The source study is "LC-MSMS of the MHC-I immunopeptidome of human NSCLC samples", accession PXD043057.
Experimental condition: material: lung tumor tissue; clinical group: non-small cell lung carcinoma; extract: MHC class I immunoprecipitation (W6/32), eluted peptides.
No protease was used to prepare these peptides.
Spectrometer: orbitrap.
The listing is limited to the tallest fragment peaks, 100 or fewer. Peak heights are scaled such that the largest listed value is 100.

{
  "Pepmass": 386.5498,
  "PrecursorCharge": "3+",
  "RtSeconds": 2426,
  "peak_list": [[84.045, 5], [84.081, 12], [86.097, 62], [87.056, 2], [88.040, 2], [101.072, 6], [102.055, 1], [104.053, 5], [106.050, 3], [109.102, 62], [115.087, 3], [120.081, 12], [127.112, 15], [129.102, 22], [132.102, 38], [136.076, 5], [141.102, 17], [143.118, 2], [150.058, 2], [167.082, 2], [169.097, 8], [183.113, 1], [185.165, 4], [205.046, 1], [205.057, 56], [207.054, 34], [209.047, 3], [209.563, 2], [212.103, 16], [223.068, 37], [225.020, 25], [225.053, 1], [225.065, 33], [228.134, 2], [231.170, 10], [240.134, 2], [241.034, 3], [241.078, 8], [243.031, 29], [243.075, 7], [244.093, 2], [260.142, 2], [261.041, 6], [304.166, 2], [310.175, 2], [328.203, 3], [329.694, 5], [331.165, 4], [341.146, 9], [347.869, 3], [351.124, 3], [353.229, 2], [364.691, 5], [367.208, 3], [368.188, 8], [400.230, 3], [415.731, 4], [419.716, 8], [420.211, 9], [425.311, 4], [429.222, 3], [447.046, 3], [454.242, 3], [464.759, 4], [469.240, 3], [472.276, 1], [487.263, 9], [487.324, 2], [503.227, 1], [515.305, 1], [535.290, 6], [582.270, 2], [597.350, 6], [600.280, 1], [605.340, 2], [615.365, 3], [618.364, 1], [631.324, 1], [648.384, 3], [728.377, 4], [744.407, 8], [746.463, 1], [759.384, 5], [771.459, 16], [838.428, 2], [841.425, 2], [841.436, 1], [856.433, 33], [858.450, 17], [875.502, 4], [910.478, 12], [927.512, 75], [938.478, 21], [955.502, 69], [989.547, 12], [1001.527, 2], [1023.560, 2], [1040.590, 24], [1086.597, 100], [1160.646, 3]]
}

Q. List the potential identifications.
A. APNEKMKQVL (99%)

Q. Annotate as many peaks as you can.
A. {"Imm-E-H2O": 84.045, "Imm-K-NH3": 84.081, "Imm-L/I": 86.097, "Imm-N": 87.056, "Imm-Q": 101.072, "Imm-E": 102.055, "Imm-M": 104.053, "y1": 132.102, "a2": 141.102, "b2": 169.097, "y2": 231.170, "internal PNE": 341.146, "internal PNEK": 469.240, "y4": 487.324, "internal NEKM": 503.227, "y9-NH3²⁺": 535.290, "internal PNEKM": 600.280, "y5": 618.364, "internal PNEKMK": 728.377, "y6": 746.463, "y7": 875.502, "y8": 989.547, "y9": 1086.597}